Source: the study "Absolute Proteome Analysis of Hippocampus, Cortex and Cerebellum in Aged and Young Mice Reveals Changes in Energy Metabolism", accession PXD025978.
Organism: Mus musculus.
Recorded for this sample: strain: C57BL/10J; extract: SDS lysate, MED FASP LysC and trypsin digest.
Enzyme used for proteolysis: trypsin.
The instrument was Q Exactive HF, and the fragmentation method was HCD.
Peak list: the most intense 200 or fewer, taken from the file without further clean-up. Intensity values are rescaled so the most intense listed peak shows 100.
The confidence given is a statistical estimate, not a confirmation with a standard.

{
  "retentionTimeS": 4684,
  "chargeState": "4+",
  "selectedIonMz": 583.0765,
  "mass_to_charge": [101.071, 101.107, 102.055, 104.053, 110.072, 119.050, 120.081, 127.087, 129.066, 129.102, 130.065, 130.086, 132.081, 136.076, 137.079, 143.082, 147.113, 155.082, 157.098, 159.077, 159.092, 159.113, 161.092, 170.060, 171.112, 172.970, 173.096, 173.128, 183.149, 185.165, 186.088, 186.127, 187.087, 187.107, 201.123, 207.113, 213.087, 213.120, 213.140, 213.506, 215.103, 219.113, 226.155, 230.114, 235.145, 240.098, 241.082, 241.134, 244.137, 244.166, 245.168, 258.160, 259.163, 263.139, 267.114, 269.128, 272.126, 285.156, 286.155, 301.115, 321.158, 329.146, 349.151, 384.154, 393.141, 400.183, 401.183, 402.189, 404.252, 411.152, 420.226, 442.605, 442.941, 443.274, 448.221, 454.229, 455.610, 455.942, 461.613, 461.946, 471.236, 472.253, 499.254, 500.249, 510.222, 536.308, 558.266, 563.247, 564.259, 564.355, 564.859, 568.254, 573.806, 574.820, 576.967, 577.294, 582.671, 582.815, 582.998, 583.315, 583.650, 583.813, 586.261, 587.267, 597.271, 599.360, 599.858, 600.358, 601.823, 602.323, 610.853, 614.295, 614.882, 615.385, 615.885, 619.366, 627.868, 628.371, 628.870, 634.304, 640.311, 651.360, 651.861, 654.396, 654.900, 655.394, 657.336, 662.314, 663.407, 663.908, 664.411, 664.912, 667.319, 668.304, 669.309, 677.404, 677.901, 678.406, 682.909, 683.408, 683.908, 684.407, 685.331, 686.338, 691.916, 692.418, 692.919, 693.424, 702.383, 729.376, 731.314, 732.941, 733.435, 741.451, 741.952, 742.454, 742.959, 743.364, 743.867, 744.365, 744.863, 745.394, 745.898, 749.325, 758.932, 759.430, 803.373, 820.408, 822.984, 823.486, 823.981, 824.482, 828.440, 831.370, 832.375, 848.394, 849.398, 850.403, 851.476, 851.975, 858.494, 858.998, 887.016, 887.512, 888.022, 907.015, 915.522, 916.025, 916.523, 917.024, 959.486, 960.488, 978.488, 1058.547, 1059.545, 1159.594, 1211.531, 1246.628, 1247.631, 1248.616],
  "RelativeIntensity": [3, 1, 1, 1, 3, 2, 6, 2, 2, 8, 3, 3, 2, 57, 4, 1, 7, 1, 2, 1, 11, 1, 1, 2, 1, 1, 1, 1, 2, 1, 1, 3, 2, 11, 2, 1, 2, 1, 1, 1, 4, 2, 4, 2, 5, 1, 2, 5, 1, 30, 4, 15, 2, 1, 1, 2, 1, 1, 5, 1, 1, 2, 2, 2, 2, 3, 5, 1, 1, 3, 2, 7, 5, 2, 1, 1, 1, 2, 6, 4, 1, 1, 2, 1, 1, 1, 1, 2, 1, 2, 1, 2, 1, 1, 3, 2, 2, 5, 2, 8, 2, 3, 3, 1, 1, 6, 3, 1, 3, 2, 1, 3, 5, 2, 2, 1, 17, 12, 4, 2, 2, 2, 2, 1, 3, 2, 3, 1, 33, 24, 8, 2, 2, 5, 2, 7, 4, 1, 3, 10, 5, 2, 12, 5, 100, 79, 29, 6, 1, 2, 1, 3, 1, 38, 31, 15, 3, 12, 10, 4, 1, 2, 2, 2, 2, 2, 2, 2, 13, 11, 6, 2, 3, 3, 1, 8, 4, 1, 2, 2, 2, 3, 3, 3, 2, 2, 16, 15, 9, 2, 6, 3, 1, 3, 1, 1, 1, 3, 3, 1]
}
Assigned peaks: 147.11 [y1 +K] | 564.36 [y9 2+] | 614.88 [y10 2+ +T] | 663.41 [y11 2+ +P] | 442.61 [y11 3+] | 691.92 [y12 2+ +G] | 461.61 [y12 3+] | 741.45 [y13 2+ +V] | 822.98 [y14 2+ +Y] | 858.49 [y15 2+ +A] | 887.02 [y16 2+ +G] | 915.52 [y17 2+ +G] | 286.16 [b2 +WV] | 401.18 [b3 +D] | 500.25 [b4 +V] | 614.30 [b6 +GG] | 685.33 [b7 +A] | 848.39 [b8 +Y] | 129.10 [y1-H2O] | 130.09 [y1-NH3] | 654.40 [y11-H2O 2+] | 682.91 [y12-H2O 2+] | 683.41 [y12-NH3 2+] | 732.94 [y13-NH3 2+] | 907.02 [y17-NH3 2+] | 667.32 [b7-H2O] | 258.16 [a2] | 472.25 [a4] | 657.34 [a7] | 127.09 [internal GP-CO] | 129.07 [internal GA] | 155.08 [internal GP] | 157.10 [internal VG] | 173.13 [internal LS-CO] | 186.09 [internal GGA] | 187.11 [internal VD-CO] | 201.12 [internal LS] | 215.10 [internal VD] | 230.11 [internal TQ] | 235.15 [internal YV-CO] | 263.14 [internal YV] | 272.13 [internal DVG] | 285.16 [internal VGGA] | 329.15 [internal DVGG] | 349.15 [internal GGAY] | 101.07 [imm. Q] | 101.11 [imm. K] | 136.08 [imm. Y] | 159.09 [imm. W] | 137.08 [imm. Y isotope] | 259.16 [a2 isotope] | 402.19 [b3 isotope] | 442.94 [y11 3+ isotope] | 443.27 [y11 3+ 2nd isotope] | 461.95 [y12 3+ isotope] | 564.86 [y9 2+ isotope] | 615.39 [y10 2+ isotope] | 615.89 [y10 2+ 2nd isotope] | 663.91 [y11 2+ isotope] | 664.41 [y11 2+ 2nd isotope] | 664.91 [y11 2+ 3rd isotope] | 683.91 [y12-NH3 2+ isotope] | 684.41 [y12-NH3 2+ 2nd isotope] | 686.34 [b7 isotope] | 692.42 [y12 2+ isotope] | 692.92 [y12 2+ 2nd isotope] | 693.42 [y12 2+ 3rd isotope] | 741.95 [y13 2+ isotope] | 742.45 [y13 2+ 2nd isotope] | 742.96 [y13 2+ 3rd isotope] | 823.49 [y14 2+ isotope] | 823.98 [y14 2+ 2nd isotope] | 824.48 [y14 2+ 3rd isotope] | 849.40 [b8 isotope] | 850.40 [b8 2nd isotope] | 859.00 [y15 2+ isotope] | 887.51 [y16 2+ isotope] | 916.03 [y17 2+ isotope] | 916.52 [y17 2+ 2nd isotope] | 917.02 [y17 2+ 3rd isotope]
Best hit: WVDVGGAYVGPTQNRILRLSK
Certainty: confident, 99%
PTMs: none
Precursor error: +2.8 ppm
Source protein: Amine oxidase [flavin-containing] A (Maoa, Q64133)
Residues: 62-82
Measured neutral mass: 2328.277 Da